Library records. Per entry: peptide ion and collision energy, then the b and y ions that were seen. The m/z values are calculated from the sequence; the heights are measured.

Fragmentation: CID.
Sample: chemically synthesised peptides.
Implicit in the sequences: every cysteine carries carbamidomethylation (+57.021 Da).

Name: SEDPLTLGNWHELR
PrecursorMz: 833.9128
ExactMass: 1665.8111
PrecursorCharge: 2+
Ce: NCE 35
MZ: [288.203, 332.109, 417.246, 429.162, 542.246, 554.305, 563.294, 619.836, 625.794, 643.293, 668.362, 725.875, 740.384, 746.857, 756.377, 790.397, 813.399, 854.427, 911.448, 927.442, 1024.532, 1113.521, 1125.580, 1238.664, 1250.580, 1335.717, 1379.623, 1492.707]
I: [4.00, 2.00, 4.00, 1.00, 3.00, 11.00, 6.00, 2.00, 4.00, 6.00, 100.00, 22.00, 7.00, 1.00, 12.00, 3.00, 2.00, 7.00, 47.00, 2.00, 21.00, 3.00, 18.99, 2.00, 6.00, 3.00, 4.00, 5.00]
ion: ["y2", "b3", "y3", "b4", "b5", "y4", "y9^2", "y10^2", "b11^2", "b6", "y11^2", "y12^2", "y5", "b13^2", "b7", "y13^2", "b8", "y6", "y7", "b9", "y8", "b10", "y9", "y10", "b11", "y11", "b12", "b13"]

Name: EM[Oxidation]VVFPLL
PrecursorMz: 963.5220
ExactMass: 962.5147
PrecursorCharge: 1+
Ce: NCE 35
MZ: [277.085, 342.239, 376.154, 475.222, 489.307, 588.376, 622.291, 687.444, 719.343, 832.427]
I: [1.00, 14.00, 6.00, 10.00, 41.99, 7.00, 100.00, 4.00, 5.00, 52.98]
ion: ["b2", "y3", "b3", "b4", "y4", "y5", "b5", "y6", "b6", "b7"]

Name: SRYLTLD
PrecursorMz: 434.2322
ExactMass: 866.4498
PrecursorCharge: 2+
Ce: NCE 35
MZ: [134.045, 244.140, 247.129, 348.177, 367.713, 390.716, 407.204, 520.288, 621.336, 624.324, 734.420]
I: [22.00, 7.00, 29.00, 23.00, 41.99, 1.00, 2.00, 40.99, 43.99, 9.00, 100.00]
ion: ["y1", "b2", "y2", "y3", "b6^2", "y6^2", "b3", "b4", "b5", "y5", "b6"]

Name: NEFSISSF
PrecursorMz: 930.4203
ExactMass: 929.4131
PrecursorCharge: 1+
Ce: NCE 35
MZ: [340.150, 391.161, 453.234, 478.193, 540.266, 591.277, 678.309, 687.335, 765.341, 816.377]
I: [7.69, 71.78, 10.25, 71.78, 46.14, 71.78, 84.62, 64.11, 100.00, 7.69]
ion: ["y3", "b3", "y4", "b4", "y5", "b5", "b6", "y6", "b7", "y7"]

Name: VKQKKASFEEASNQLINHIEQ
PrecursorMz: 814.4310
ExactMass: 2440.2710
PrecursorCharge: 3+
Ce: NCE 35
MZ: [276.119, 356.229, 389.203, 459.282, 484.324, 523.803, 526.262, 588.325, 623.843, 640.305, 667.359, 683.456, 724.381, 753.389, 770.488, 788.410, 836.402, 844.952, 866.473, 901.494, 958.515, 979.484, 994.532, 1027.045, 1043.532, 1046.599, 1083.587, 1107.561, 1108.575, 1148.108, 1175.642, 1195.607, 1246.679, 1266.644, 1333.711, 1395.686]
I: [2.00, 2.00, 2.00, 1.00, 1.00, 3.00, 4.00, 8.00, 10.00, 13.00, 9.00, 2.00, 12.00, 18.99, 3.00, 26.00, 5.00, 35.01, 13.00, 38.99, 13.00, 3.00, 3.00, 17.00, 3.00, 2.00, 75.00, 4.00, 7.00, 100.00, 2.00, 6.00, 2.00, 3.00, 2.00, 1.00]
ion: ["y2", "b3", "y3", "b8^2", "b4", "b9^2", "y4", "b10^2", "b11^2", "y5", "b12^2", "b6", "b13^2", "y6", "b7", "b14^2", "y14^2", "b15^2", "y7", "b16^2", "b17^2", "y17^2", "y8", "b18^2", "y18^2", "b9", "b19^2", "y19^2", "y9", "b20^2", "b10", "y10", "b11", "y11", "b12", "y12"]

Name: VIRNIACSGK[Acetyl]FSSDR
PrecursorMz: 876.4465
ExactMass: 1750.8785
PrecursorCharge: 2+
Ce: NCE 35
MZ: [290.146, 369.261, 377.178, 414.231, 419.706, 457.747, 463.222, 464.210, 483.304, 486.258, 543.238, 571.311, 578.756, 596.388, 611.278, 635.298, 667.425, 688.361, 692.320, 770.370, 781.384, 826.912, 827.456, 838.405, 914.488, 925.437, 971.509, 1085.468, 1141.615, 1156.505, 1269.589, 1288.683, 1375.715, 1383.632, 1462.747, 1577.774]
I: [2.00, 9.00, 3.00, 2.00, 2.00, 1.00, 2.00, 10.00, 7.00, 6.00, 8.00, 3.00, 3.00, 8.00, 13.00, 3.00, 16.00, 100.00, 8.00, 13.00, 5.00, 3.00, 14.00, 12.00, 8.00, 23.00, 6.00, 24.00, 20.00, 40.99, 18.01, 20.00, 6.00, 29.00, 3.00, 89.99]
ion: ["y2", "b3", "y3", "b7^2", "y7^2", "b8^2", "y8^2", "y4", "b4", "b9^2", "y9^2", "b10^2", "y10^2", "b5", "y5", "y11^2", "b6", "b12^2", "y12^2", "y13^2", "y6", "y14^2", "b7", "y7", "b8", "y8", "b9", "y9", "b10", "y10", "y11", "b11", "b12", "y12", "b13", "b14"]

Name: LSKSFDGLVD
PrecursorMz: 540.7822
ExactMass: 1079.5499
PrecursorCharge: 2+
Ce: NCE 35
MZ: [201.123, 233.113, 329.218, 403.219, 416.250, 424.729, 440.724, 474.263, 484.240, 518.246, 563.319, 665.314, 678.346, 735.367, 752.346, 848.451, 880.441, 947.520, 967.473]
I: [4.00, 15.00, 11.00, 3.00, 5.00, 18.01, 2.00, 100.00, 9.00, 32.01, 5.00, 2.00, 10.00, 3.00, 7.00, 60.01, 10.00, 12.00, 3.00]
ion: ["b2", "y2", "b3", "y4", "b4", "b8^2", "y8^2", "b9^2", "y9^2", "y5", "b5", "y6", "b6", "b7", "y7", "b8", "y8", "b9", "y9"]

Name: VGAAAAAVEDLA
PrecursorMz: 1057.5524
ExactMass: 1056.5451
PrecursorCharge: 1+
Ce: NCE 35
MZ: [441.246, 512.283, 611.351, 617.314, 688.351, 740.394, 759.388, 855.421, 968.505]
I: [3.00, 11.00, 14.00, 2.00, 2.00, 15.00, 1.00, 33.01, 100.00]
ion: ["b6", "b7", "b8", "y6", "y7", "b9", "y8", "b10", "b11"]